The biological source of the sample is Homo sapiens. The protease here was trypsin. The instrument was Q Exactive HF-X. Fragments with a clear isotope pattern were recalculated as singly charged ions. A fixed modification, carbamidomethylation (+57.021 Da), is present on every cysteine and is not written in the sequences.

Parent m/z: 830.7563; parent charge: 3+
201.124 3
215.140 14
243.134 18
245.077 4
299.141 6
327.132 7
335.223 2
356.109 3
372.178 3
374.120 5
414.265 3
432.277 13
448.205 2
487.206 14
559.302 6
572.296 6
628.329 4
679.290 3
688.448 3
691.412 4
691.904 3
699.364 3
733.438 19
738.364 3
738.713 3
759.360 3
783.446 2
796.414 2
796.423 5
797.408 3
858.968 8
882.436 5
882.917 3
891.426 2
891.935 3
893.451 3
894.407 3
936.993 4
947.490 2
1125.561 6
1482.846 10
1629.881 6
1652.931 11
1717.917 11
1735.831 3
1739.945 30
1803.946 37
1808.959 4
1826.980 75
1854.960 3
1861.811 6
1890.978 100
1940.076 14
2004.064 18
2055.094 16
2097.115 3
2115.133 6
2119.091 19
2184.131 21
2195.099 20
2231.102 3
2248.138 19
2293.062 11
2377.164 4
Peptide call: LEEDISSSM[Oxidation]TNSTAASR[Label:13C(6)]PPVTLR[Label:13C(6)] (0.99)
Mass error: +0.0 ppm; Backbone bonds with an ion: 10 of 22; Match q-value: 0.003; Neutral mass: 2489.247 Da
Peak assignments: 201.124 [internal IS], 215.140 [a2], 243.134 [b2], 245.077 [internal ED], 356.109 [internal EED-H2O], 372.178 [b3], 374.120 [internal EED], 487.206 [b4], 688.448 [y6], 858.968 [y16++], 936.993 [y18-H2O++], 1482.846 [y14], 1629.881 [y15], 1739.945 [y17-CH4SO], 1803.946 [y17], 1826.980 [y18-CH4SO], 1890.978 [y18], 1940.076 [y19-CH4SO], 2004.064 [y19], 2055.094 [y20-CH4SO], 2119.091 [y20], 2184.131 [y21-CH4SO], 2231.102 [y21-NH3], 2248.138 [y21], 2377.164 [y22]